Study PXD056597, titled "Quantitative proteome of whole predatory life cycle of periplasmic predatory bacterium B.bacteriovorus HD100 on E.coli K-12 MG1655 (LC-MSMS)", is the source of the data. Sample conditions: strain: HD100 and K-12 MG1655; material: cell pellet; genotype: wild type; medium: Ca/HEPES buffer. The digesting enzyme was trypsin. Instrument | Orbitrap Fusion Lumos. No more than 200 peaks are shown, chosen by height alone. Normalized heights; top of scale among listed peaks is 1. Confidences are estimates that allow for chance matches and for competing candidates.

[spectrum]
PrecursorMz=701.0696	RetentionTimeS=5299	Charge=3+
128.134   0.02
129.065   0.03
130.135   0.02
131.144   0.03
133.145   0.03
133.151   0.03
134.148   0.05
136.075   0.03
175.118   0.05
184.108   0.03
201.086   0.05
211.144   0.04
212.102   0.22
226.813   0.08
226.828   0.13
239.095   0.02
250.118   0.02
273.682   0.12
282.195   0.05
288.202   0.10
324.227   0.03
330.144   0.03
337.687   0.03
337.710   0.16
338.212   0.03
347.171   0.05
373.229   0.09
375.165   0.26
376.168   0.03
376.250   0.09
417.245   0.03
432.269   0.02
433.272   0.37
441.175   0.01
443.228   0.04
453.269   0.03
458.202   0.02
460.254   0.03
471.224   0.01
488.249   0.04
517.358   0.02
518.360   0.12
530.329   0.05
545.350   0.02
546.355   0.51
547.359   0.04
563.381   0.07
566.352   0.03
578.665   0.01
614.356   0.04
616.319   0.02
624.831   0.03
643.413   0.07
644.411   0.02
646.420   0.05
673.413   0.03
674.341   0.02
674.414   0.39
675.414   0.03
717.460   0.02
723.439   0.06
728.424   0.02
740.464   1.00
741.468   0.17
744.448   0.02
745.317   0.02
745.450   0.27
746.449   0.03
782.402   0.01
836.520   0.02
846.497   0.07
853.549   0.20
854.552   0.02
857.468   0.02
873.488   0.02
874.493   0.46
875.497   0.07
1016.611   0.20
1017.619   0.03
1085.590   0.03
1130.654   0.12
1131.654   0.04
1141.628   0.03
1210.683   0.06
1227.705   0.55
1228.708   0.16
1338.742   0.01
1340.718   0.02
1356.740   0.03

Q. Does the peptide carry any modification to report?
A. Yes, report a TMTpro tag on the N-terminus.

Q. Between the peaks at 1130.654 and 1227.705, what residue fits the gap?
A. They sit 97.051 apart, and that matches proline (P) (residue mass 97.053).

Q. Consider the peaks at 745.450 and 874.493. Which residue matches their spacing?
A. Subtraction gives 129.043, which matches the residue mass of glutamate (E) (129.043).

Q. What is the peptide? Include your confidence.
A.
1. (tmtpro)-AGLQAEPNYLPLLELR: 99%

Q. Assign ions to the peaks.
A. 128.134 -> tag reporter | 130.135 -> tag reporter | 131.144 -> tag reporter | 133.145 -> tag reporter | 133.151 -> tag reporter | 134.148 -> tag reporter | 136.075 -> imm Y | 175.118 -> y1 | 184.108 -> int(PN-CO) | 201.086 -> int(AE) | 211.144 -> int(LP) | 212.102 -> int(PN) | 288.202 -> y2 | 324.227 -> int(LPL) | 375.165 -> int(PNY) | 376.168 -> int(PNY) 13C | 376.250 -> b1 | 417.245 -> y3 | 433.272 -> b2 | 453.269 -> int(PLLE) | 488.249 -> int(PNYL) | 518.360 -> a3 | 530.329 -> y4 | 546.355 -> b3 | 547.359 -> b3 13C | 566.352 -> int(PLLEL) | 614.356 -> y10²⁺ | 643.413 -> y5 | 644.411 -> y5 13C | 646.420 -> a4 | 674.414 -> b4 | 675.414 -> b4 13C | 717.460 -> a5 | 723.439 -> y6-NH3 | 728.424 -> b5-NH3 | 740.464 -> y6 | 741.468 -> y6 13C | 745.450 -> b5 | 746.449 -> b5 13C | 836.520 -> y7-NH3 | 846.497 -> a6 | 853.549 -> y7 | 854.552 -> y7 13C | 857.468 -> b6-NH3 | 874.493 -> b6 | 875.497 -> b6 13C | 1016.611 -> y8 | 1017.619 -> y8 13C | 1085.590 -> b8 | 1130.654 -> y9 | 1131.654 -> y9 13C | 1210.683 -> y10-NH3 | 1227.705 -> y10 | 1228.708 -> y10 13C | 1338.742 -> y11-H2O | 1356.740 -> y11

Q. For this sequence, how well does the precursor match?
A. The m/z calculates to 701.0707, so the error is -1.6 ppm.